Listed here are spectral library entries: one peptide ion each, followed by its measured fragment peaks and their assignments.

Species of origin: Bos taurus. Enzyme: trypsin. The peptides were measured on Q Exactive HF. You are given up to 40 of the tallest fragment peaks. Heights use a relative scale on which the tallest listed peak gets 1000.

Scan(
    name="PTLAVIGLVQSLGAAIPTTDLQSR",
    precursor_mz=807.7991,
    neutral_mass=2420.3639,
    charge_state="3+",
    productMz=[171.1121, 173.1278, 175.1191, 187.1442, 199.1074, 199.1802, 201.1228, 211.1437, 213.0865, 213.1594, 225.1599, 227.1020, 228.1336, 242.1496, 270.1797, 294.1813, 316.1500, 383.2329, 459.2365, 482.2989, 503.2936, 553.3486, 587.8644, 595.3776, 618.3054, 625.3770, 719.3676, 765.4805, 820.4072, 853.3875, 864.5502, 871.4293, 917.4673, 966.4929, 1008.4924, 1030.5432, 1079.6522, 1101.6047, 1102.5814, 1229.6368],
    rel=[143, 157, 165, 54, 71, 71, 105, 54, 55, 55, 50, 66, 52, 58, 167, 49, 66, 76, 126, 147, 93, 70, 52, 135, 59, 128, 50, 91, 81, 70, 70, 196, 1000, 59, 50, 115, 53, 104, 71, 80],
    label=["a2", "internal SL-CO", "y1", "", "b2", "", "internal SL", "internal IP", "", "internal VI", "", "", "internal VQ", "internal LQ", "internal VIG", "b3-H2O", "", "b4", "y8++", "b5", "y4", "", "", "b6", "", "", "y6", "b8", "y7", "", "b9", "", "y8", "", "", "y9", "b11", "y10", "", "y12"]
)
Match probability: 99%

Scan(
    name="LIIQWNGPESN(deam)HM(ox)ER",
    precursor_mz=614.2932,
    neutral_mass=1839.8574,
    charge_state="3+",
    productMz=[129.1024, 131.1181, 143.1178, 147.1132, 157.0972, 159.0916, 171.1126, 175.1190, 199.1803, 212.9592, 225.1236, 225.1600, 227.1752, 242.1501, 260.1969, 270.1818, 327.2029, 398.2787, 451.1951, 460.2785, 536.7263, 537.2241, 588.2565, 594.2408, 646.7640, 673.3864, 678.7654, 687.2765, 703.2885, 710.8022, 742.3079, 742.7995, 790.3222, 802.4295, 901.4977, 958.5189, 1057.5944, 1058.5835, 1073.4351, 1187.4702],
    rel=[201, 107, 513, 130, 110, 158, 508, 134, 1000, 119, 110, 101, 674, 387, 127, 99, 129, 90, 89, 143, 237, 253, 179, 200, 138, 227, 205, 278, 98, 106, 104, 223, 131, 495, 187, 877, 277, 123, 121, 115],
    label=["", "", "", "", "", "immonium W", "", "y1", "a2", "", "", "", "b2", "internal IQ", "", "", "", "", "y3", "", "", "y9++", "y4", "y10++", "", "", "y11-NH3++", "y11++", "y5", "", "y12-H2O++", "y12-NH3++", "y6", "", "", "", "", "", "y9", "y10"]
)
Match probability: 98%

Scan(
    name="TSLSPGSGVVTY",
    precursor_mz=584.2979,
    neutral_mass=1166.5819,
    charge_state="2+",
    productMz=[84.0449, 86.0968, 102.0552, 118.0868, 120.0809, 129.1021, 136.0756, 147.1124, 161.0922, 165.0544, 173.1280, 182.0811, 189.0868, 201.1231, 212.9641, 237.1235, 260.1959, 265.1237, 265.1497, 283.1285, 284.1601, 299.1349, 302.1698, 370.2078, 371.1922, 389.2043, 398.2041, 469.2775, 479.2607, 485.2363, 497.2726, 580.3059, 598.3207, 687.3264, 768.3913, 773.9338, 779.3886, 786.3989, 855.4080, 968.4854],
    rel=[76, 1000, 71, 144, 564, 104, 321, 71, 115, 282, 263, 880, 288, 421, 106, 132, 67, 173, 176, 994, 248, 84, 100, 163, 148, 143, 341, 78, 81, 85, 228, 77, 97, 97, 153, 83, 217, 138, 137, 74],
    label=["", "immonium L/I", "", "", "", "", "immonium Y", "", "a2", "", "internal SL-CO", "y1", "b2", "internal SL", "", "", "", "", "", "y2", "b3-H2O", "internal PGSG", "b3", "", "b4-H2O", "b4", "internal PGSGV", "", "", "", "internal PGSGVV", "", "", "b8", "b9-H2O", "", "y8", "b9", "", ""]
)
Match probability: 99%